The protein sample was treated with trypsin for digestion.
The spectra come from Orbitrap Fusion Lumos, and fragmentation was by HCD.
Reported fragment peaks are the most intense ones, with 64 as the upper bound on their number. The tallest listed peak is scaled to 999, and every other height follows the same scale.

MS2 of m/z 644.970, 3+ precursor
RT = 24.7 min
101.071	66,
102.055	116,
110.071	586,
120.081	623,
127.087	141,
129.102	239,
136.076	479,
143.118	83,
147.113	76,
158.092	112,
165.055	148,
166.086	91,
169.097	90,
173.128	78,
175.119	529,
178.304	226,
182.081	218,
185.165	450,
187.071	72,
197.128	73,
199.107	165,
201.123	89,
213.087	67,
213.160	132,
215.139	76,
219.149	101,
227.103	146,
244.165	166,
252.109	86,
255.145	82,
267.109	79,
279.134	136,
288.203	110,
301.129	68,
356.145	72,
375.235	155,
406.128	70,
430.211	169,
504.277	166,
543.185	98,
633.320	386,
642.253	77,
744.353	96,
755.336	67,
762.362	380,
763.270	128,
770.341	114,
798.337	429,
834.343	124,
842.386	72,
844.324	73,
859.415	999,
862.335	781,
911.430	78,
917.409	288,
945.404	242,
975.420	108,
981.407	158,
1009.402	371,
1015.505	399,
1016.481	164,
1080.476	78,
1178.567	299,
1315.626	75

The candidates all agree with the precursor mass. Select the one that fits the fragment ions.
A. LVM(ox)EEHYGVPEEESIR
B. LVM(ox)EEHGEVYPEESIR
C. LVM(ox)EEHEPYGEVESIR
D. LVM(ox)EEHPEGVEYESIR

A (LVM(ox)EEHYGVPEEESIR). How many b and y ions does each candidate match? 14 for A, 9 for B, 8 for C and 8 for D.

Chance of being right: 99%
Fragment matches: y7 at 859.415 | imm(H) at 110.071 | y1 at 175.119 | imm(Y) at 136.076 | a2 at 185.165 | y9 at 1015.505 | y5 at 633.320 | y6 at 762.362 | y10 at 1178.567 | y7++ at 430.211 | y4 at 504.277 | internal PE-CO at 199.107 | y3 at 375.235 | internal PE at 227.103 | b2 at 213.160 | imm(E) at 102.055 | y1-NH3 at 158.092 | y2 at 288.203 | b8 at 975.420 | internal M(ox)EEH at 543.185 | y6-H2O at 744.353 | internal SI at 201.123 | internal EH at 267.109 | b8-CH4SO at 911.430 | internal SI-CO at 173.128 | y11 at 1315.626 | internal VP at 197.128 | y7-NH3 at 842.386 | internal PEE at 356.145 | internal M(ox)EE at 406.128 | internal HY at 301.129 | b6 at 755.336